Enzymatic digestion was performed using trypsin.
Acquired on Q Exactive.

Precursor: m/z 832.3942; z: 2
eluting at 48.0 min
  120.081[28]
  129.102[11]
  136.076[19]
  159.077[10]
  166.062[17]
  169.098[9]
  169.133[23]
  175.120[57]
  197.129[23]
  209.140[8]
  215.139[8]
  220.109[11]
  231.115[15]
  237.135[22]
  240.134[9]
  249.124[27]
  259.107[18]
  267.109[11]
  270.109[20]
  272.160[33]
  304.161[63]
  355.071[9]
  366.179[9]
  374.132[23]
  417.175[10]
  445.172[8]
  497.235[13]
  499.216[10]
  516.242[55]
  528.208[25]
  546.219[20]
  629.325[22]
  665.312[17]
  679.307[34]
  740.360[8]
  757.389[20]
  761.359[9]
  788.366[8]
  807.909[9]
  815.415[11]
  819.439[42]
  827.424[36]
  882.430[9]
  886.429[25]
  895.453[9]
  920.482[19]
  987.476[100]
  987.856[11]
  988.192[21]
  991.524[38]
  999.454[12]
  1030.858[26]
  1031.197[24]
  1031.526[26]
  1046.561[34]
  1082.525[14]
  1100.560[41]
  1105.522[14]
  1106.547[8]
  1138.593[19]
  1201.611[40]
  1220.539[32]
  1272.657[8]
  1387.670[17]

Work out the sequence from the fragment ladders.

The precursor is at m/z 832.3942, its charge is 2+, and its neutral mass is 1662.774 Da.

Stepping through the y ions from the C-terminus, beginning from water plus a proton (19.018):
y1 175.120: +156.102 = R
y2 304.161: +129.041 = E
y4 516.242: +212.081 = a mass that would fit D + P
y5 629.325: +113.083 = L/I
y6 757.389: +128.064 = Q
y7 886.429: +129.040 = E
y8 987.476: +101.047 = T
y9 1100.560: +113.084 = L/I
y10 1201.611: +101.051 = T
y11 1272.657: +71.046 = A
y12 1387.670: +115.013 = D
The whole peptide (MH+) lies 276.11 above the last y ion, matching a mass that would fit E + F

These steps get as far as [276.11 Da]DATLTEQL[212.081 Da]ER, leaving the gaps open. Any L could be I.

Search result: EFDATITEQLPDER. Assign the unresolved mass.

- EF: calculated 276.111, observed 276.11
- PD: calculated 212.080, observed 212.081
Whole peptide: calculated 1662.774 Da, measured 1662.774.

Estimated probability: 99%
Ion assignments:
120.081	imm F
175.120	y1
197.129	TI-H2O internal
215.139	TI internal
249.124	a2
259.107	b2-H2O
304.161	y2
374.132	b3-H2O
445.172	b4-H2O
499.216	y4-NH3
516.242	y4
546.219	b5-H2O
629.325	y5
740.360	y6-NH3
757.389	y6
886.429	y7
987.476	y8
1100.560	y9
1201.611	y10
1272.657	y11
1387.670	y12